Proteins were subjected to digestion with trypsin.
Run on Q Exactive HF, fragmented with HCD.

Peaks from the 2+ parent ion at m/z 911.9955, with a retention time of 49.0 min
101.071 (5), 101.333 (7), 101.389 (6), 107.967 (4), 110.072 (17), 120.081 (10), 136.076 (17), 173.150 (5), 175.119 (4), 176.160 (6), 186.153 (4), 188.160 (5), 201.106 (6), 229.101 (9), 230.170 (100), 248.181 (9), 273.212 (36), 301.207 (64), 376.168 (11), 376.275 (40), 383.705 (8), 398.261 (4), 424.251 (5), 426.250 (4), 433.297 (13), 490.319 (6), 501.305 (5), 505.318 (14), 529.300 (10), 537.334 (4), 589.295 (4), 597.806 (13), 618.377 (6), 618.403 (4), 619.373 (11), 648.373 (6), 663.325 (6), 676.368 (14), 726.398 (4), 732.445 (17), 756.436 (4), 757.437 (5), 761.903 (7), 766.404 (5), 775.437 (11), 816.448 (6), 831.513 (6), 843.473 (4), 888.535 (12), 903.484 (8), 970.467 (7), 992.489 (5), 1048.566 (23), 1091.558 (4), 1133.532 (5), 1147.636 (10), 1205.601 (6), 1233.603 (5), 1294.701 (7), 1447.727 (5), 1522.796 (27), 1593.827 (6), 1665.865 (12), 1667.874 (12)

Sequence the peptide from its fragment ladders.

A precursor at m/z 911.9955 with charge 2+ means a neutral mass of 1821.976 Da.

y ions, from the C-terminus, starting at water plus a proton (19.018):
y1 376.275: +357.257 = K(+229.16)
y2 505.318: +129.043 = E
y3 618.403: +113.085 = L/I
y4 732.445: +114.042 = N
y5 831.513: +99.068 = V
y6 888.535: +57.022 = G
y7 1048.566: +160.031 = C(+57.02)
y8 1147.636: +99.070 = V
y9 1294.701: +147.065 = F
y11 1522.796: +228.095 = perhaps D + L/I, or E + V, or M + P, or N + N (order unknown)
Remaining mass between the last y ion and MH+: 300.19 = A with the terminal +229.16

b series read N-terminus first; origin at a proton (1.007):
b1 301.207: +300.200 = A with the terminal +229.16
b2 398.261: +97.054 = P
b3 529.300: +131.039 = M
b4 676.368: +147.068 = F
b5 775.437: +99.069 = V
b7 992.489: +217.052 = perhaps C(+57.02) + G (order unknown)
b8 1091.558: +99.069 = V
b9 1205.601: +114.043 = N
b11 1447.727: +242.126 = perhaps E + L/I (order unknown)
From the end of the b ladder to the whole peptide (MH+, less water): 357.25 = K(+229.16)

Spectrum assigned to [+229.1629]-APMFVC[+57.0215]GVNLEK[+229.1629] (calc. 1821.989 Da). The steps do not tell L from I, so the letters chosen there are not shown by the ladders.

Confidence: probable, 90%
Marked peaks: [(120.081, "imm F"), (201.106, "PM-CO internal"), (229.101, "PM internal"), (230.170, "whole tag"), (273.212, "a1"), (301.207, "b1"), (376.168, "PMF internal"), (376.275, "y1"), (398.261, "b2"), (501.305, "a3"), (505.318, "y2"), (529.300, "b3"), (618.403, "y3"), (648.373, "a4"), (676.368, "b4"), (732.445, "y4"), (761.903, "y11 2+"), (775.437, "b5"), (831.513, "y5"), (888.535, "y6"), (903.484, "p-NH3 2+"), (992.489, "b7"), (1048.566, "y7"), (1091.558, "b8"), (1147.636, "y8"), (1205.601, "b9"), (1294.701, "y9"), (1447.727, "b11"), (1522.796, "y11")]